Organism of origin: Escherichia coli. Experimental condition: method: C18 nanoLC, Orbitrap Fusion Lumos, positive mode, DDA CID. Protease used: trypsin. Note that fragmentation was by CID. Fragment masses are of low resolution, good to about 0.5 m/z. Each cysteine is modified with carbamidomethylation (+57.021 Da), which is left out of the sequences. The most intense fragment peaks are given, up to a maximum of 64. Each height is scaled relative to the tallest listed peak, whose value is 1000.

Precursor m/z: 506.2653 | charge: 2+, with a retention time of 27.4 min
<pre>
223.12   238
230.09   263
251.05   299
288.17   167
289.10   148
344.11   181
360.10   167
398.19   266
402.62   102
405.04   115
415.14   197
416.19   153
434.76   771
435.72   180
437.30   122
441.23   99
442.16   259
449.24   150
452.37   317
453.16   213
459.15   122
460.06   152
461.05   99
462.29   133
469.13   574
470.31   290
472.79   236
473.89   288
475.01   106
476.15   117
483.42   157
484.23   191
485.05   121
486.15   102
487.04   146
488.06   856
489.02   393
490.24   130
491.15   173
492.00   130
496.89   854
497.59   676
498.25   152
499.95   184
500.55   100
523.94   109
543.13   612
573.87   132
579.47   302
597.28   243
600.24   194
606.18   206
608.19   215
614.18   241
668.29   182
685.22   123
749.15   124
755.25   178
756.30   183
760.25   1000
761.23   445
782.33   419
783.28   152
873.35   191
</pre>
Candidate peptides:
1) AAIAAAQANPN | high
Modifications: none
Formula: C42H70N14O15
Monoisotopic mass: 1010.5145 Da
Matched intensity: 28%
Backbone bonds with an ion: 7 of 10
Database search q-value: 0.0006
Protein match: Fumarate reductase flavoprotein subunit (frdA, P00363)
Species: Escherichia coli
Neutral mass: 1010.516 Da
Specificity: one end was not made by the enzyme
Residues the ladder does not order: A1-I3, P10-N11
Explained peaks:
<pre>
223.12   238 (?)
230.09   263 (y2)
251.05   299 (?)
288.17   167 (?)
289.10   148 (?)
344.11   181 (y3)
360.10   167 (?)
398.19   266 (b5)
402.62   102 (?)
405.04   115 (?)
415.14   197 (y4)
416.19   153 (?)
434.76   771 (?)
435.72   180 (?)
437.30   122 (?)
441.23   99 (?)
442.16   259 (?)
449.24   150 (?)
452.37   317 (?)
453.16   213 (?)
459.15   122 (?)
460.06   152 (?)
461.05   99 (?)
462.29   133 (?)
469.13   574 (b6)
470.31   290 (?)
472.79   236 (?)
473.89   288 (?)
475.01   106 (?)
476.15   117 (?)
483.42   157 (?)
484.23   191 (?)
485.05   121 (?)
486.15   102 (?)
487.04   146 (?)
488.06   856 (?)
489.02   393 (?)
490.24   130 (?)
491.15   173 (?)
492.00   130 (?)
496.89   854 (precursor-H2O 2+)
497.59   676 (?)
498.25   152 (?)
499.95   184 (?)
500.55   100 (?)
523.94   109 (?)
543.13   612 (y5)
573.87   132 (?)
579.47   302 (?)
597.28   243 (b7)
600.24   194 (?)
606.18   206 (?)
608.19   215 (?)
614.18   241 (y6)
668.29   182 (b8)
685.22   123 (y7)
749.15   124 (?)
755.25   178 (?)
756.30   183 (y8)
760.25   1000 (?)
761.23   445 (?)
782.33   419 (b9)
783.28   152 (b9 isotope)
873.35   191 (?)
</pre>